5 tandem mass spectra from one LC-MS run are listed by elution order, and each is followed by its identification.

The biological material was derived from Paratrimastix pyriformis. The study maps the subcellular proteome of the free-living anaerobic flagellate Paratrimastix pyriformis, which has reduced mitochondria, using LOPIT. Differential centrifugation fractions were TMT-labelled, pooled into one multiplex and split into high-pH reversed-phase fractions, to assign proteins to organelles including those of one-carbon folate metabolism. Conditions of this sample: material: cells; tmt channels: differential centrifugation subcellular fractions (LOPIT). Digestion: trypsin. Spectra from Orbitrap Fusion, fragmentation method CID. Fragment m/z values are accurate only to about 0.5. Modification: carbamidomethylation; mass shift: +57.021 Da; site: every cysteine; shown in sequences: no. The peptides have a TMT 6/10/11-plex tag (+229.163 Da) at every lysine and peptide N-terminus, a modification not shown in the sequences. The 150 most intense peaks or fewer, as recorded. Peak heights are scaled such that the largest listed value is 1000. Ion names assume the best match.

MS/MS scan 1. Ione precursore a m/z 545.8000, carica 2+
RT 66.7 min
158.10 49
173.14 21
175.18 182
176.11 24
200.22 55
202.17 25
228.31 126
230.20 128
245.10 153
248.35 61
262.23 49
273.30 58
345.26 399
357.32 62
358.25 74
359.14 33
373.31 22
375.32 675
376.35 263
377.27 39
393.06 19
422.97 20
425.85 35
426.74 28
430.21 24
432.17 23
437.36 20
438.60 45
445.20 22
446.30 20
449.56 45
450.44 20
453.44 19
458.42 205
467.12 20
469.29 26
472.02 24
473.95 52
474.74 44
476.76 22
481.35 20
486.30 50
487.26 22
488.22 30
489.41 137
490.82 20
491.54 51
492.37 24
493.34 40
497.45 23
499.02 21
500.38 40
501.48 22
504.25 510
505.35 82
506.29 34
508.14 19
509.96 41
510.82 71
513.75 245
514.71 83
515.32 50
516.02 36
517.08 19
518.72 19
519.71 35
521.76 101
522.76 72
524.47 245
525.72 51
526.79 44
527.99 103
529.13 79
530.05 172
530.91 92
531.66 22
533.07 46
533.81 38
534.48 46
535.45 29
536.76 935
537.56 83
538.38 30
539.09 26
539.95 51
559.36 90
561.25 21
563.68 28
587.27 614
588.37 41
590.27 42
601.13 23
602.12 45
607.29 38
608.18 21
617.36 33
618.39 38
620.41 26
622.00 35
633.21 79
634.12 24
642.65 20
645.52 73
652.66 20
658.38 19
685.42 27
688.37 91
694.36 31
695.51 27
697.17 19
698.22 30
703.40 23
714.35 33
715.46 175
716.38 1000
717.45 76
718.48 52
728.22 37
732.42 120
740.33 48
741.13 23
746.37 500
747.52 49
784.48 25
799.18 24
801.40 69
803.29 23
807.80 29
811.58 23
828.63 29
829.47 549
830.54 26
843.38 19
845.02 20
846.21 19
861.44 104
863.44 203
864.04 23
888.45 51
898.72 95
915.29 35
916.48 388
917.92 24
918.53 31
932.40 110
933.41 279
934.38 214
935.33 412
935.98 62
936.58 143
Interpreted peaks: {"175.18": "y(1)", "262.23": "y(2)", "375.32": "y(3)", "504.25": "y(4)", "746.37": "y(6)", "345.26": "b(1)", "458.42": "b(2)", "587.27": "b(3)", "716.38": "b(4)", "829.47": "b(5)", "916.48": "b(6)", "158.10": "y(1)-NH3", "245.10": "y(2)-NH3", "358.25": "y(3)-NH3", "486.30": "y(4)-H2O", "559.36": "a(3)", "688.37": "a(4)", "536.76": "precursor-H2O++", "505.35": "y(4) iso1", "588.37": "b(3) iso1", "717.45": "b(4) iso1", "747.52": "y(6) iso1", "830.54": "b(5) iso1"}
Possible identities:
* DLEEISR | 99%
Matched intensity: 49%; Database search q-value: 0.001; Source protein: Dynein heavy chain 1 (PAPYR_1981, A0ABQ8UXC6)

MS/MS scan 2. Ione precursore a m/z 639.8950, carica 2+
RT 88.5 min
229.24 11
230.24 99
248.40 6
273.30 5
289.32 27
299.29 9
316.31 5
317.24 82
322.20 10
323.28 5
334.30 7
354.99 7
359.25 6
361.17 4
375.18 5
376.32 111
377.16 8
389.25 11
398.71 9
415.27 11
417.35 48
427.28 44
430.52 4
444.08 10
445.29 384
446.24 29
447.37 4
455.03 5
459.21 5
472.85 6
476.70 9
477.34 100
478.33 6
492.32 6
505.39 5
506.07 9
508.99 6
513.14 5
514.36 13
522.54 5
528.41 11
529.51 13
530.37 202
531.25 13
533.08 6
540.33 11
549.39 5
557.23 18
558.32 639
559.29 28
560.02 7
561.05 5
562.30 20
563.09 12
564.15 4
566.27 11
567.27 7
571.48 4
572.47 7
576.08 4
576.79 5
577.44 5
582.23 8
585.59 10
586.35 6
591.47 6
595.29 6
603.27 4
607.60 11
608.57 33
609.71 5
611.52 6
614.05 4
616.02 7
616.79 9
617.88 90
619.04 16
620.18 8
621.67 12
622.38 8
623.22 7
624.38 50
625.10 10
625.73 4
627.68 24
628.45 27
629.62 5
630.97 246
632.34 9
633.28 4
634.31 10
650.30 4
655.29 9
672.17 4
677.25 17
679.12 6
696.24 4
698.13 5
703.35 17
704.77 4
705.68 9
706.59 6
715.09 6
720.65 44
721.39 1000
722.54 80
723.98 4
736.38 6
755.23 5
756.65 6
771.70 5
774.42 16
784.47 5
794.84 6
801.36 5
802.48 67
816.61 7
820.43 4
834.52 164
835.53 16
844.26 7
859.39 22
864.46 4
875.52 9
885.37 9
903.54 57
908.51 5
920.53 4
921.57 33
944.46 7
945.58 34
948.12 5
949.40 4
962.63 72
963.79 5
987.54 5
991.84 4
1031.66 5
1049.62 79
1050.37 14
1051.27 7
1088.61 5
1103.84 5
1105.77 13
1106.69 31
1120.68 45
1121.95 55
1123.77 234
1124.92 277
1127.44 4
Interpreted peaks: {"376.32": "y(1)", "477.34": "y(2)", "624.38": "y(3)", "721.39": "y(4)", "834.52": "y(5)", "962.63": "y(6)", "317.24": "b(1)", "445.29": "b(2)", "558.32": "b(3)", "802.48": "b(5)", "903.54": "b(6)", "945.58": "y(6)-NH3", "427.28": "b(2)-H2O", "289.32": "a(1)", "417.35": "a(2)", "530.37": "a(3)", "630.97": "precursor-H2O++", "377.16": "y(1) iso1", "446.24": "b(2) iso1", "478.33": "y(2) iso1", "559.29": "b(3) iso1", "722.54": "y(4) iso1", "835.53": "y(5) iso1", "963.79": "y(6) iso1"}
Possible identities:
* SQLPFTK | 99%
Matched intensity: 65%; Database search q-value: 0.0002; Source protein: Ribosome biogenesis protein BOP1 (PAPYR_6258, A0ABQ8UIA5)

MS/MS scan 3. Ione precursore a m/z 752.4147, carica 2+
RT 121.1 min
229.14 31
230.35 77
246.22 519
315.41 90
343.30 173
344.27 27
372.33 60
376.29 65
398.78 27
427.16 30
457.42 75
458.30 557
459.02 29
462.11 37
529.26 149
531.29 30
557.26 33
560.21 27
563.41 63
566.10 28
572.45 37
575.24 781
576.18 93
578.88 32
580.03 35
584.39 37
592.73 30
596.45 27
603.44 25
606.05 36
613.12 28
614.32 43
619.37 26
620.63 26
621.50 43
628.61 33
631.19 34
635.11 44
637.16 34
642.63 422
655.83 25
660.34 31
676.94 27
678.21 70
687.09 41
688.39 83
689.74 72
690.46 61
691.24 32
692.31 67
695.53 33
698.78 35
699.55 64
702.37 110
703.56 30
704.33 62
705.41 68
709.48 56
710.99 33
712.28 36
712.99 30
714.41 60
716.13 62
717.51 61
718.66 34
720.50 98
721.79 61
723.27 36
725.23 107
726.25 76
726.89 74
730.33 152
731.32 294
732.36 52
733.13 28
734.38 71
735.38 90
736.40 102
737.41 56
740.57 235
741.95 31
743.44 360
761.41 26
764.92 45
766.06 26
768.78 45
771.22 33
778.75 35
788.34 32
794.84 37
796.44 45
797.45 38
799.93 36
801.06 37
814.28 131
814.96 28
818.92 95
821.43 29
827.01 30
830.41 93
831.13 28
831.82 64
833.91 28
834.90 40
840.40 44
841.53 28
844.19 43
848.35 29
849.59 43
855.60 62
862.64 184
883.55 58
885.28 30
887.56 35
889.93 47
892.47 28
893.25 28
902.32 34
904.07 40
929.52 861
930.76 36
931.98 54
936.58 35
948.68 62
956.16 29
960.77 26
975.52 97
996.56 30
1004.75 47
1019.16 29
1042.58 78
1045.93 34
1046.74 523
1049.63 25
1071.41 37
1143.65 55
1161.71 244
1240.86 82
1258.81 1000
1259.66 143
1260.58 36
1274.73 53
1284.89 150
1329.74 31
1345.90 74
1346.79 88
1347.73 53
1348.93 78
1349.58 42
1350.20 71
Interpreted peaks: {"246.22": "y(2)", "575.24": "y(5)", "690.46": "y(6)", "761.41": "y(7)", "862.64": "y(8)", "975.52": "y(9)", "1046.74": "y(10)", "1161.71": "y(11)", "343.30": "b(1)", "458.30": "b(2)", "529.26": "b(3)", "642.63": "b(4)", "814.28": "b(6)", "929.52": "b(7)", "1042.58": "b(8)", "1258.81": "b(10)", "1329.74": "b(11)", "1240.86": "b(10)-H2O", "315.41": "a(1)", "576.18": "y(5) iso1", "1259.66": "b(10) iso1"}
Possible identities:
* IDALTADLTDAR | 99%
Matched intensity: 48%; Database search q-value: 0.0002; Source protein: Uncharacterized protein (PAPYR_6897, A0ABQ8UGV2)

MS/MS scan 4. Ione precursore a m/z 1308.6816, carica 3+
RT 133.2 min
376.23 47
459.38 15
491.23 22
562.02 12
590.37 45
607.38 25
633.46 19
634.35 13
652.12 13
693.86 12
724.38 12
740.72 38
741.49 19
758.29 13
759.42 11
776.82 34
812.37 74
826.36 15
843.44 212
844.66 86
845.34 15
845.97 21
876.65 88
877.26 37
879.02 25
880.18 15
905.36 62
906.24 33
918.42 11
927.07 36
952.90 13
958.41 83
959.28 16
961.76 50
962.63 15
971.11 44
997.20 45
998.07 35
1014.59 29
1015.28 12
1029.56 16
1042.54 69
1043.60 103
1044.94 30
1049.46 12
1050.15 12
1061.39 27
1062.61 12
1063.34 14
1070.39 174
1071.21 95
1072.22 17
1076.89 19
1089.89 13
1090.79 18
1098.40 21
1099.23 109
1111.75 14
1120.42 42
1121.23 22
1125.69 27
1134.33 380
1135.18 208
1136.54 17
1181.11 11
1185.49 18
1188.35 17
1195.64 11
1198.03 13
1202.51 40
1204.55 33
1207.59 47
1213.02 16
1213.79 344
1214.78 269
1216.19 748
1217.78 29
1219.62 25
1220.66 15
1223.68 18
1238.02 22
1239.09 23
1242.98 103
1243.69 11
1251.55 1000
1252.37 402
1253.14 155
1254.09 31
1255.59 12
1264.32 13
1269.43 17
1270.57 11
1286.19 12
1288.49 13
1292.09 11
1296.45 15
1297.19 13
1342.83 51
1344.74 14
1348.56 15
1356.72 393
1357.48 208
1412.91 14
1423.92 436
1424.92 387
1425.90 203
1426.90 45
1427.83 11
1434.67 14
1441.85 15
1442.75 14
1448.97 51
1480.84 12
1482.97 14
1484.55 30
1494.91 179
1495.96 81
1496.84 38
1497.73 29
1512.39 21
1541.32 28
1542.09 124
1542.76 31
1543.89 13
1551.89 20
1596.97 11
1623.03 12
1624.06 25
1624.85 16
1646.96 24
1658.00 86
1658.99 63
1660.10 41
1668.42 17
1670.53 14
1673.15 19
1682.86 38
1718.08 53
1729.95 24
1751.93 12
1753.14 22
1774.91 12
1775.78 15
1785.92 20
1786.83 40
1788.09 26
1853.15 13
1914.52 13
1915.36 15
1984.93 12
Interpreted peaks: {"376.23": "y(1)", "843.44": "y(6)", "1213.79": "y(10)", "607.38": "y(10)++", "1423.92": "y(12)", "1494.91": "y(13)", "1658.00": "y(14)", "590.37": "b(3)", "1042.54": "b(7)", "876.65": "b(14)++", "927.07": "b(15)++", "1070.39": "b(18)++", "1134.33": "b(20)++", "1251.55": "b(22)++", "1541.32": "b(28)++", "997.20": "b(17)-H2O++", "1242.98": "b(22)-NH3++", "1014.59": "a(7)", "1214.78": "y(10) iso1", "1424.92": "y(12) iso1", "1495.96": "y(13) iso1"}
Possible identities:
* QTMPAFHPELVAAETSAQGAYAPIPSADPIAADK | 99%
Matched intensity: 43%; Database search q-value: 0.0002; Source protein: Phospholipase B-like (PAPYR_2975, A0ABQ8UNI6)

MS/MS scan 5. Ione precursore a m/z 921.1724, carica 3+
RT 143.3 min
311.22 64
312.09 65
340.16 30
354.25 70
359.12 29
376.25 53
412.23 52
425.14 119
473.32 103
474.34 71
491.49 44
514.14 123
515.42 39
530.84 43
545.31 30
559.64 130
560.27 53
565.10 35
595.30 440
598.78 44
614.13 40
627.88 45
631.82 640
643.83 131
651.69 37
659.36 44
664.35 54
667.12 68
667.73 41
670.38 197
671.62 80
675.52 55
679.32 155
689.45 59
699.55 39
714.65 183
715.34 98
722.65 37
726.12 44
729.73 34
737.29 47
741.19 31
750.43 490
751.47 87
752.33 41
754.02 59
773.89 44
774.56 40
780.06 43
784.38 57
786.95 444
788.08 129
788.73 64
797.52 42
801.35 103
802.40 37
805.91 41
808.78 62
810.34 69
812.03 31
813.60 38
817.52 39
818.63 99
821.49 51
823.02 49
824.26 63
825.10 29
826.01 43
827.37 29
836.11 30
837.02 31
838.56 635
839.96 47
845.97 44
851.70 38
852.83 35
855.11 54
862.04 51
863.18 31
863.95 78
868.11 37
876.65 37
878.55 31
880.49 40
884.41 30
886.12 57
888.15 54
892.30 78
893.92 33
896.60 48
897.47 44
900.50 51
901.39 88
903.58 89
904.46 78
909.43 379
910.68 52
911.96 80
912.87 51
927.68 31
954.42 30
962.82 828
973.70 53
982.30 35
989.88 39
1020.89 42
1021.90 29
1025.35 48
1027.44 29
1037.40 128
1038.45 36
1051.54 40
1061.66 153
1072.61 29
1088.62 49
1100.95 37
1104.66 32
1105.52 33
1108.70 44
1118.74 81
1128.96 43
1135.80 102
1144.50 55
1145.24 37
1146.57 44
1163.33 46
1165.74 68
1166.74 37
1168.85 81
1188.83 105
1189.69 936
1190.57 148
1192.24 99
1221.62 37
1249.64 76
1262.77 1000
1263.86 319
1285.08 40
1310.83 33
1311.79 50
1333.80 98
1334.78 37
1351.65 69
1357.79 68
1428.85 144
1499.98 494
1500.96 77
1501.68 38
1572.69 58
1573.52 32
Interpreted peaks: {"670.38": "y(6)", "838.56": "y(8)", "909.43": "y(9)", "1165.74": "y(12)", "1262.77": "y(13)", "631.82": "y(13)++", "1333.80": "y(14)", "786.95": "y(17)++", "801.35": "b(5)", "1061.66": "b(7)", "1118.74": "b(8)", "1189.69": "b(9)", "595.30": "b(9)++", "1357.79": "b(11)", "1428.85": "b(12)", "1499.98": "b(13)", "750.43": "b(13)++", "962.82": "b(18)++", "818.63": "b(15)-H2O++", "1135.80": "b(22)-H2O++", "1037.40": "y(10) or b(20)-H2O++", "802.40": "b(5) iso1", "1166.74": "y(12) iso1", "1190.57": "b(9) iso1", "1263.86": "y(13) iso1", "1334.78": "y(14) iso1", "1500.96": "b(13) iso1"}
Possible identities:
* AVQLCLFGAPAAAPGAQAPAPVDLAR | 99%
Matched intensity: 55%; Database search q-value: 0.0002; Source protein: AAA ATPase midasin (PAPYR_4090, A0ABQ8UKG5)